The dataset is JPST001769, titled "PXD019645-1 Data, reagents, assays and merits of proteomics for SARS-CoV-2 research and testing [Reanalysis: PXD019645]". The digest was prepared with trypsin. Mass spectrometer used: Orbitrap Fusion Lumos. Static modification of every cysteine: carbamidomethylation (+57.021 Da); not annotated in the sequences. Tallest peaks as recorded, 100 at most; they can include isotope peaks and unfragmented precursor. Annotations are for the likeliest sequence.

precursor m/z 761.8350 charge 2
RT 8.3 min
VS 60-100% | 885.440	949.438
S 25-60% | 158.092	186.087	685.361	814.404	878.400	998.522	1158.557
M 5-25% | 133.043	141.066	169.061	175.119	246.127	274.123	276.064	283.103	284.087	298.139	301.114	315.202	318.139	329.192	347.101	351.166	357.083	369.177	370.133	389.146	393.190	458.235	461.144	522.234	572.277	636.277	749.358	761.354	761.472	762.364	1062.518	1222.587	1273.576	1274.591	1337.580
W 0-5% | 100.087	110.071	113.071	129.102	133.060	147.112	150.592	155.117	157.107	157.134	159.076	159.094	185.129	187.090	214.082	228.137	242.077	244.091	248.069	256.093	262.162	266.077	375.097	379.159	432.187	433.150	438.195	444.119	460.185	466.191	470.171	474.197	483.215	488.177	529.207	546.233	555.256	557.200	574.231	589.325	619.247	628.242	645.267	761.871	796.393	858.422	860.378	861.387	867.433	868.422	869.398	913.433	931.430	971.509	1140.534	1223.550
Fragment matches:
* 133.043 = imm C(cam)
* 157.107 = y1-H2O
* 158.092 = a2
* 159.094 = a2 isotope
* 169.061 = b2-NH3
* 175.119 = y1
* 186.087 = b2
* 187.090 = b2 isotope
* 283.103 = b3-H2O
* 284.087 = b3-NH3
* 301.114 = b3
* 329.192 = y3-CH4SO
* 347.101 = int ADC
* 389.146 = int DCL
* 393.190 = y3
* 433.150 = a4
* 444.119 = b4-NH3
* 458.235 = y4-CH4SO
* 460.185 = int ADCL
* 461.144 = b4
* 522.234 = y4
* 546.233 = a5
* 557.200 = b5-NH3
* 572.277 = y5-CH4SO
* 574.231 = b5
* 619.247 = y5-NH3
* 628.242 = b6-NH3
* 636.277 = y5
* 645.267 = b6
* 685.361 = y6-CH4SO
* 749.358 = y6
* 814.404 = y7-CH4SO
* 878.400 = y7
* 885.440 = y8-CH4SO
* 931.430 = y8-H2O
* 949.438 = y8
* 998.522 = y9-CH4SO
* 1062.518 = y9
* 1158.557 = y10-CH4SO
* 1273.576 = y11-CH4SO
* 1274.591 = y11-CH4SO isotope
* 1337.580 = y11
Best match: NADCLAELNEAM[Oxidation]R, very high
Chemical formula: C59H99N19O24S2 | Monoisotopic mass: 1521.6552 Da | Error: +0.2 ppm | Share of listed intensity explained: 72% | Bonds covered: 10 of 12 | Order taken from the database: N1-A2, A11-M12